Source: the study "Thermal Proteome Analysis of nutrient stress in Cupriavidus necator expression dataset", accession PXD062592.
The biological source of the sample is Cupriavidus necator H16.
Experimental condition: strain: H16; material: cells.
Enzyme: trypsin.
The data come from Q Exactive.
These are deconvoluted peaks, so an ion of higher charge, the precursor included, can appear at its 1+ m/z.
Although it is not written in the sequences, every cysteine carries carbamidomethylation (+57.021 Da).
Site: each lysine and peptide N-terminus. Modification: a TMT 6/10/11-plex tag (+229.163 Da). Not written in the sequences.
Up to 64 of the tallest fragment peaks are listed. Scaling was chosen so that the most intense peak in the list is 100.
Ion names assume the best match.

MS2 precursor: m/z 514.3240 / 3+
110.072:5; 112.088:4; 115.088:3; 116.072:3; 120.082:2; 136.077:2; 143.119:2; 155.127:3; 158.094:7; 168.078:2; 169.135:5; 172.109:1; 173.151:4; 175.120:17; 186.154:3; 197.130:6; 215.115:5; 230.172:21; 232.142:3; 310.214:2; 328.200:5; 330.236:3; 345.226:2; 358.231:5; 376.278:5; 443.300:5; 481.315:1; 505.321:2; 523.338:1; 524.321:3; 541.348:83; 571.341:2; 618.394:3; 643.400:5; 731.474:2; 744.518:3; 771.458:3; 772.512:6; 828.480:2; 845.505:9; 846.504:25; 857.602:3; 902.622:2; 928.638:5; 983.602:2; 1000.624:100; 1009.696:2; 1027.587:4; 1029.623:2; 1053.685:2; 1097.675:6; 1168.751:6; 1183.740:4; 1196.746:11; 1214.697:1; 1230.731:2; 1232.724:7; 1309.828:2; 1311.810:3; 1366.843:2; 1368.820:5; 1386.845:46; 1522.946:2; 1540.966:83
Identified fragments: 175.12 y1 | 232.14 y2 | 345.23 y3 | 541.35 y5 | 1183.74 y9 | 358.23 b1 | 772.51 b3 | 443.30 b4²⁺ | 1000.62 b5 | 1097.68 b6 | 1196.75 b7 | 1309.83 b8 | 1366.84 b9 | 158.09 y1-NH3 | 215.12 y2-NH3 | 328.20 y3-NH3 | 524.32 y5-NH3 | 983.60 b5-NH3 | 330.24 a1 | 744.52 a3 | 1168.75 a7 | 1540.97 precursor | 169.14 PV-CO internal | 197.13 PV internal | 310.21 PVL internal | 643.40 GKLD internal | 112.09 R-NH3 immonium | 230.17 whole tag
Ranking:
1. QGKLDPVLGR [99%]
Elemental formula: C63[13C]8H123N17[15N]2O18
Theoretical neutral mass: 1539.9503 Da
Matched intensity: 71%
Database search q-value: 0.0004
Protein's organism: Cupriavidus necator
Measured neutral mass: 1539.950 Da
Residues the ladder does not order: G2-K3